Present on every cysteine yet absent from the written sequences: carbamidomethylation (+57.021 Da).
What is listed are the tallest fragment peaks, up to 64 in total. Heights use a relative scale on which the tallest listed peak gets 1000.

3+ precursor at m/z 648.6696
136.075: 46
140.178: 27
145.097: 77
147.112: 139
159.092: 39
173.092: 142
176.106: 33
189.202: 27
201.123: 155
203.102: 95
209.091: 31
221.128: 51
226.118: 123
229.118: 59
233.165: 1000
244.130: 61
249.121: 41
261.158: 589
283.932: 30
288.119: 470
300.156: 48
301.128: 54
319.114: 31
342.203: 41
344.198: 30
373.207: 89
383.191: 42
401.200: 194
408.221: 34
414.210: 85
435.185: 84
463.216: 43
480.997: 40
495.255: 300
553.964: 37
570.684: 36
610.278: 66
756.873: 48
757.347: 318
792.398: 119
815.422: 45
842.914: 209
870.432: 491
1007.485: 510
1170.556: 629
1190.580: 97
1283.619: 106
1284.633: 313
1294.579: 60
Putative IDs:
1. IFTADIIYHLFDSFNK (0.99)
Chemical formula: C94H134N20O25
Precursor neutral mass: 1942.987 Da
Residues whose order the peaks leave open: I1-F2, T3-I6, F14-N15
Matched peaks:
136.075: 46 "imm(Y)"
140.178: 27 "?"
145.097: 77 "internal TA-CO"
147.112: 139 "y1+"
159.092: 39 "?"
173.092: 142 "internal TA"
176.106: 33 "?"
189.202: 27 "?"
201.123: 155 "internal DI-CO"
203.102: 95 "?"
209.091: 31 "?"
221.128: 51 "internal FT-CO"
226.118: 123 "?"
229.118: 59 "internal DI"
233.165: 1000 "a2+"
244.130: 61 "y2-NH3+"
249.121: 41 "internal FT"
261.158: 589 "b2+"
283.932: 30 "?"
288.119: 470 "internal TAD"
300.156: 48 "internal ADI"
301.128: 54 "internal YH"
319.114: 31 "?"
342.203: 41 "internal DII"
344.198: 30 "b3-H2O+"
373.207: 89 "?"
383.191: 42 "?"
401.200: 194 "internal TADI"
408.221: 34 "y3+"
414.210: 85 "internal IYH"
435.185: 84 "internal FTAD"
463.216: 43 "internal LFDS"
480.997: 40 "?"
495.255: 300 "y4+"
553.964: 37 "?"
570.684: 36 "?"
610.278: 66 "y5+"
756.873: 48 "?"
757.347: 318 "y6+"
792.398: 119 "?"
815.422: 45 "?"
842.914: 209 "?"
870.432: 491 "y7+"
1007.485: 510 "y8+"
1170.556: 629 "y9+"
1190.580: 97 "?"
1283.619: 106 "y10+"
1284.633: 313 "?"
1294.579: 60 "?"

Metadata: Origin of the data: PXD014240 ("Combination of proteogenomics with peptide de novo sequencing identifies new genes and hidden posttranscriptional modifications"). The biological source of the sample is Sordaria macrospora. Recorded for this sample: strain: R19027 (wild type); genotype: wild type; genome: PRJNA391581; material: mycelium; time: 7 days; medium: BMM liquid medium; method: trypsin digestion, pH 8. Digestion: trypsin.